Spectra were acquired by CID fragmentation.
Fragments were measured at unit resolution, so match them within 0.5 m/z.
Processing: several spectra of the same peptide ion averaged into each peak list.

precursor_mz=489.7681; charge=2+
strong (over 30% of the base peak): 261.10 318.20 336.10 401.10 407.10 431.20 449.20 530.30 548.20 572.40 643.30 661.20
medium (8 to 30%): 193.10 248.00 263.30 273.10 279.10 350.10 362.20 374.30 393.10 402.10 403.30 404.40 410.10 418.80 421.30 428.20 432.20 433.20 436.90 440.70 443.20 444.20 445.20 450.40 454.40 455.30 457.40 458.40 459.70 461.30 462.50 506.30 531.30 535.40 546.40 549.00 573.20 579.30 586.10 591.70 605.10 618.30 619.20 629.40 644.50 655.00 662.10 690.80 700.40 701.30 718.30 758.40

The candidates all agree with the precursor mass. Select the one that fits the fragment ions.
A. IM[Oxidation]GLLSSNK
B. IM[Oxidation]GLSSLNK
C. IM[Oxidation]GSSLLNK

B, which is IM[Oxidation]GLSSLNK. For the b and y ions, the match counts are 7 for A, 10 for B and 7 for C.

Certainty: secure
What each peak is: 261.10 = y2 or b2, 318.20 = b3, 374.30 = y3, 431.20 = b4, 432.20 = b4 iso1, 461.30 = y4, 548.20 = y5, 661.20 = y6, 662.10 = y6 iso1, 700.40 = b7-18 or y7-18, 718.30 = y7 or b7